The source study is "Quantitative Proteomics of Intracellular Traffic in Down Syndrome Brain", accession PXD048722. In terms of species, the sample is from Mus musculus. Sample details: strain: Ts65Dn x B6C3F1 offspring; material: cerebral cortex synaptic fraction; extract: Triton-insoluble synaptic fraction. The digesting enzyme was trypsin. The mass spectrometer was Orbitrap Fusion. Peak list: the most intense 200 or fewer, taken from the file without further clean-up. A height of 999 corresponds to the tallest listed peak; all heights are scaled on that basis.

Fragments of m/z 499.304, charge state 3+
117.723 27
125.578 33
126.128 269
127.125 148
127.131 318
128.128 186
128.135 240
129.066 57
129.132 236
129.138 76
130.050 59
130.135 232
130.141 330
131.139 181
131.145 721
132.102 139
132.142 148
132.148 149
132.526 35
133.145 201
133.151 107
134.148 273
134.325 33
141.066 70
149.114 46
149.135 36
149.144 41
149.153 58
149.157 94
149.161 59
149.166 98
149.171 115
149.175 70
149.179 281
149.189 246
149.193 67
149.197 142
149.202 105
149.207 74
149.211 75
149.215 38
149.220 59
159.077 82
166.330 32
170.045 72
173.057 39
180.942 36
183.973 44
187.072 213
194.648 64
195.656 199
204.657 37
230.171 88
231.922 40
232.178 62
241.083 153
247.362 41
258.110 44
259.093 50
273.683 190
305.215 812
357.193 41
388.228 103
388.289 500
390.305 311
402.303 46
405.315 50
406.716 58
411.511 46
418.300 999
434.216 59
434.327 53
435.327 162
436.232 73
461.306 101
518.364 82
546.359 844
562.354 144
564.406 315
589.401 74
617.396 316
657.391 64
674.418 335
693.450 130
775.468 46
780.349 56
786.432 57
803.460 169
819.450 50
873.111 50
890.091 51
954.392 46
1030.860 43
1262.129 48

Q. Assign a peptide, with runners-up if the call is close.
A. [TMTpro]-IQAGEEK[TMTpro]L [high, 99%]

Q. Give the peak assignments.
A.
| m/z | ion |
|---|---|
| 564.406 | y(2) |
| 693.450 | y(3) |
| 418.300 | b(1) |
| 546.359 | b(2) |
| 617.396 | b(3) |
| 674.418 | b(4) |
| 803.460 | b(5) |
| 657.391 | b(4)-NH3 |
| 786.432 | b(5)-NH3 |
| 390.305 | a(1) |
| 518.364 | a(2) |
| 589.401 | a(3) |
| 775.468 | a(5) |
| 258.110 | int AGE |
| 305.215 | cleaved tag |
| 126.128 | tag reporter |
| 127.125 | tag reporter |
| 127.131 | tag reporter |
| 128.128 | tag reporter |
| 128.135 | tag reporter |
| 129.132 | tag reporter |
| 129.138 | tag reporter |
| 130.135 | tag reporter |
| 130.141 | tag reporter |
| 131.139 | tag reporter |
| 131.145 | tag reporter |
| 132.142 | tag reporter |
| 132.148 | tag reporter |
| 133.145 | tag reporter |
| 133.151 | tag reporter |
| 134.148 | tag reporter |

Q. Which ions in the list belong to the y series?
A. y2 and y3.

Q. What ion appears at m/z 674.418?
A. m/z 674.418 is due to b(4), that is, the first 4 residues (IQAG), charge 1+.

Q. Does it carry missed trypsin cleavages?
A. The enzyme failed to cut after K7, giving a count of 1.

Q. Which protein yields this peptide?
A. Long-chain fatty acid transport protein 4 (Slc27a4, Q91VE0), residues 636 to 643.